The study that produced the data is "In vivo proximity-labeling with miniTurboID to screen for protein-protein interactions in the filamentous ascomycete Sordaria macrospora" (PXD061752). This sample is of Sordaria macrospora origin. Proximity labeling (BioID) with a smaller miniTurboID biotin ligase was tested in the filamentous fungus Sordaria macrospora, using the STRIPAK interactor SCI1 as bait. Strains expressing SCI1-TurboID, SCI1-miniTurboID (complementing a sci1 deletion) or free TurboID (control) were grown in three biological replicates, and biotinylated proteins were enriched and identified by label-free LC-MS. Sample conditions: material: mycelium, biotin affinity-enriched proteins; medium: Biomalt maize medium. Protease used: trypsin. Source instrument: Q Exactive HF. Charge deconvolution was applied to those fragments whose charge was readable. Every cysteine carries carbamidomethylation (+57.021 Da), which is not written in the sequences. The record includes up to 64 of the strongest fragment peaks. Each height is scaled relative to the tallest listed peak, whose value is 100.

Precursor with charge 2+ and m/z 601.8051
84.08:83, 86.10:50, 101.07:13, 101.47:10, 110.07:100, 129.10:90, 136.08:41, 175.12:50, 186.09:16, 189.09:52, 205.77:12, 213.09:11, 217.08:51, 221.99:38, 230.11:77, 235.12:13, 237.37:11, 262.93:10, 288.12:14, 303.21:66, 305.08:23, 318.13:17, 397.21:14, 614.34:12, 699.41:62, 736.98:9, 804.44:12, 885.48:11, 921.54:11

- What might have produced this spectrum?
    SETADPLADKR, probability 99%

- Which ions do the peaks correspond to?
  - 84.08: imm. K-NH3
- 303.21: y2
- 699.41: y6
- 189.09: a2
- 217.08: b2
- 175.12: y1
- 86.10: imm. L/I
- 318.13: b3
- 288.12: int. TAD
- 397.21: int. ADPL
- 885.48: y8